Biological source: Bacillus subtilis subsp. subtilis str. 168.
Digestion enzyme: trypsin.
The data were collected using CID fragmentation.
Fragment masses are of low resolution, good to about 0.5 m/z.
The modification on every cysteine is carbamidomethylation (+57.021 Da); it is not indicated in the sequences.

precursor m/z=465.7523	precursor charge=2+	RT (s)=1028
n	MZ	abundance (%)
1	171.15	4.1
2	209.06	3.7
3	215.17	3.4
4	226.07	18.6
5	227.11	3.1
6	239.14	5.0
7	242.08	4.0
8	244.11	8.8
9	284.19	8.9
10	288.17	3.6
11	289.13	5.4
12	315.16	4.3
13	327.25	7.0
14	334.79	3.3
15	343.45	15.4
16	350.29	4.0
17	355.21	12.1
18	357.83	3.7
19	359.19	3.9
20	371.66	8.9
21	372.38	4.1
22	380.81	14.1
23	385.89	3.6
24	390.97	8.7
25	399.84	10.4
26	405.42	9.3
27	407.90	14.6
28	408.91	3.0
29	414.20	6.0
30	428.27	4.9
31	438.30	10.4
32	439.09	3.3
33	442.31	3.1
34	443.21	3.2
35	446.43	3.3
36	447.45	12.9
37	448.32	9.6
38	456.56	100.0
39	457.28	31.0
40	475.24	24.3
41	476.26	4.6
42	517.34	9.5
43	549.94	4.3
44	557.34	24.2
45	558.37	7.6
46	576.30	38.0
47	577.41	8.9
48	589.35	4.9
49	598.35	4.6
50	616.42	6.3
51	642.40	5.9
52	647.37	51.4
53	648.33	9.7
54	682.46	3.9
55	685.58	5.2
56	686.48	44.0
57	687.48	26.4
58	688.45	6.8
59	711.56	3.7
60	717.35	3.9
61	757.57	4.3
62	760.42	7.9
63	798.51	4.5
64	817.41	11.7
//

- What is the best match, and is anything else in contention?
  IGIATGENR
Confidence: confident, 99%

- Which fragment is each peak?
  171.15 b2; 284.19 b3; 289.13 y2; 327.25 a4; 355.21 b4; 380.81 y7(2+); 428.27 a5; 438.30 b5-H2O; 456.56 precursor-H2O(2+); 475.24 y4; 476.26 y4+i; 576.30 y5; 577.41 y5+i; 642.40 b7; 647.37 y6; 648.33 y6+i; 760.42 y7; 817.41 y8

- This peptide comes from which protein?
  Cell division protein FtsZ (ftsZ, P17865), residues 228 to 236.

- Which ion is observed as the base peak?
  The annotation at m/z 456.56 is precursor-H2O(2+), which stands for the whole peptide after loss of water.

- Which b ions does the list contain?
  b2, b3, b4 and b7.

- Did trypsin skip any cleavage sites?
  Zero.